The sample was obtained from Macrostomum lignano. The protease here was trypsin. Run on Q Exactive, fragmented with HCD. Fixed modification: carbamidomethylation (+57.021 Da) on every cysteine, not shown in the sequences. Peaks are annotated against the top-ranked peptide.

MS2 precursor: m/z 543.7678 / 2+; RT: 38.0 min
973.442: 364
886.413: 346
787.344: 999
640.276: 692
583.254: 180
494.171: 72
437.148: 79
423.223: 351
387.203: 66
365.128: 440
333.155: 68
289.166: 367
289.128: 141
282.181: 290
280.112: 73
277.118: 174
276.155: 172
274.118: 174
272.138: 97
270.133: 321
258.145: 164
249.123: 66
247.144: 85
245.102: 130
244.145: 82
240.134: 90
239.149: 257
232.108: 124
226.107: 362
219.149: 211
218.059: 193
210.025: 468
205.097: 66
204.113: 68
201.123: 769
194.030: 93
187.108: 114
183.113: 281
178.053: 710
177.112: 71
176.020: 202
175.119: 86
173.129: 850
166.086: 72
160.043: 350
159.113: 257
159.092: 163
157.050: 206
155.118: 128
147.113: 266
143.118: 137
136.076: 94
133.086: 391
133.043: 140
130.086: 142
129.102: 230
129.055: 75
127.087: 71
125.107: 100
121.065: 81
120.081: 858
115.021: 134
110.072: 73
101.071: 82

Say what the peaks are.
  147.11 y_1+ +K
  276.16 y_2+ +E
  423.22 y_3+ +F
  583.25 y_4+ +C
  640.28 y_5+ +G
  787.34 y_6+ +F
  886.41 y_7+ +V
  973.44 y_8+ +S
  201.12 b_2+ +LS
  129.10 y_1-H2O+
  130.09 y_1-NH3+
  258.15 y_2-H2O+
  183.11 b_2-H2O+
  282.18 b_3-H2O+
  173.13 a_2+
  159.11 internal SV-CO
  187.11 internal SV
  205.10 internal FG
  218.06 internal GC
  219.15 internal VF-CO
  247.14 internal VF
  249.12 internal FE-CO
  277.12 internal FE
  365.13 internal FGC
  437.15 internal CFE
  494.17 internal GCFE
  120.08 imm(F)
  133.04 imm(C(cam))

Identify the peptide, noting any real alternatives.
{"LSVFGCFEK": "99%"}

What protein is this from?
SCO-spondin (BOX15_Mlig000138g1, A0A267FNX5), residues 2254 to 2262; number of other genes with the same peptide: 1.

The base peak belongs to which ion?
Peak at m/z 787.344, assigned y_6+: the last 6 residues (FGCFEK), charge 1+.

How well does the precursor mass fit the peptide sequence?
Computed m/z 543.7681, giving -0.5 ppm error.

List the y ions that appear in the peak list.
y1, y2, y3, y4, y5, y6, y7 and y8.